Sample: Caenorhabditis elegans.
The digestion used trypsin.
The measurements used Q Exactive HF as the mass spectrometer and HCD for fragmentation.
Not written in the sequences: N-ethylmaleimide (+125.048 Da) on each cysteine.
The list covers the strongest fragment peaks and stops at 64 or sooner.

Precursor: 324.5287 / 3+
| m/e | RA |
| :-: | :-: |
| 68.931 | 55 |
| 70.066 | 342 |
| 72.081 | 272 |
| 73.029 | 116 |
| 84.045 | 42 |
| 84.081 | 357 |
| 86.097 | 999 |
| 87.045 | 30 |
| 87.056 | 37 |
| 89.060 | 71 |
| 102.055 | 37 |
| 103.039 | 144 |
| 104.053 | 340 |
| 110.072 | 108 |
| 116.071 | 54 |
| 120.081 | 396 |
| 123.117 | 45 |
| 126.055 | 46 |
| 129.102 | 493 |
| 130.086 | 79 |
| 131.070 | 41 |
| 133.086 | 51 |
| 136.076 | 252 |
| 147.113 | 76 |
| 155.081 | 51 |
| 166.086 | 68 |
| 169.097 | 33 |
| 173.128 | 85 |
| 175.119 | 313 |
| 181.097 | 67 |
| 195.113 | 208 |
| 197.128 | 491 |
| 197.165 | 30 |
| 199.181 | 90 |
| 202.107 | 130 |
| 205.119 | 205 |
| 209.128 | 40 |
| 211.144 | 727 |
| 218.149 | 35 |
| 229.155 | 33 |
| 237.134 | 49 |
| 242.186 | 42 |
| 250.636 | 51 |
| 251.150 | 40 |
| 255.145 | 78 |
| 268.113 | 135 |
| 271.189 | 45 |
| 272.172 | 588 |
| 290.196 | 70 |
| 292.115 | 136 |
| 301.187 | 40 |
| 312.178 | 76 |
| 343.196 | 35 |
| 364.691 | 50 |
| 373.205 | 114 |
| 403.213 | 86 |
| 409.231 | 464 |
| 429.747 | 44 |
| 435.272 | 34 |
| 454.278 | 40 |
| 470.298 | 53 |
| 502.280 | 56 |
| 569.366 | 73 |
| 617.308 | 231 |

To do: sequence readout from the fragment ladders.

The precursor sits at m/z 324.5287 with charge 3+, so the neutral mass is 970.564 Da.

y series, read from the C-terminus, starting from water plus a proton (19.018):
y1 175.119: +156.101 = R
y2 272.172: +97.053 = P
y3 403.213: +131.041 = M
y4 502.280: +99.067 = V
y5 617.308: +115.028 = D
Gap between the last y ion and the whole peptide (MH+): 354.26 = a gap that this step does not resolve

b series from the N-terminal end, starting value H+ (1.007):
b ion 470.298: +469.291 = a gap that this step does not resolve
b ion 569.366: +99.068 = V
Beyond the last b ion, up to the whole peptide (MH+, less water): 384.19 = a gap that this step does not resolve

Putting the steps together: [gap 354.26]DVMPR. This is not a full sequence.

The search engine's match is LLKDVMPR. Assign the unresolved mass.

Gap 354.26 -> LLK (354.263)
Calculated mass 970.563 Da; observed 970.564 Da.

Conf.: near certain, 99%
Fragment annotation:
70.066,imm P
72.081,imm V
84.081,imm K-NH3
86.097,imm L/I
104.053,imm M
175.119,y1
199.181,a2
202.107,y3++
255.145,y2-NH3
272.172,y2
343.196,internal-KDV
364.691,y6-NH3++
373.205,y6++
403.213,y3
429.747,y7++
470.298,b4
502.280,y4
569.366,b5
617.308,y5